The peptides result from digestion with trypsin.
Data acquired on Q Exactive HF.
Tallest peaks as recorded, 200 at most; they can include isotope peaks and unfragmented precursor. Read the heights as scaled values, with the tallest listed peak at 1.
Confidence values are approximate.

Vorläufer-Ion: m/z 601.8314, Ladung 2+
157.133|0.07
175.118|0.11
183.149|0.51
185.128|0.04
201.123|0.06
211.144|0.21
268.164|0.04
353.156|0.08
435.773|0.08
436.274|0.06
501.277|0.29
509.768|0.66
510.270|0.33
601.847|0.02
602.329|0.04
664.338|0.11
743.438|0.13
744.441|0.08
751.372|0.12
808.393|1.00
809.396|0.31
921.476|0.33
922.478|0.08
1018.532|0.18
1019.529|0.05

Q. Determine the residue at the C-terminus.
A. Arginine, R.

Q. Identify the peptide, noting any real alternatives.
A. IAPLGSYPQTR (0.99)

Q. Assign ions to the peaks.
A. y1+ 175.118 | y4+ 501.277 | y5+ 664.338 | y6+ 751.372 | y7+ 808.393 | y8+ 921.476 | y9+ 1018.532 | y9++ 509.768 | b2+ 185.128 | a2+ 157.133 | int. PL-CO 183.149 | int. PL 211.144 | int. PLG 268.164 | y9++ isotope 510.270 | y7+ isotope 809.396 | y8+ isotope 922.478 | y9+ isotope 1019.529

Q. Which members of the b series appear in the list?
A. b2.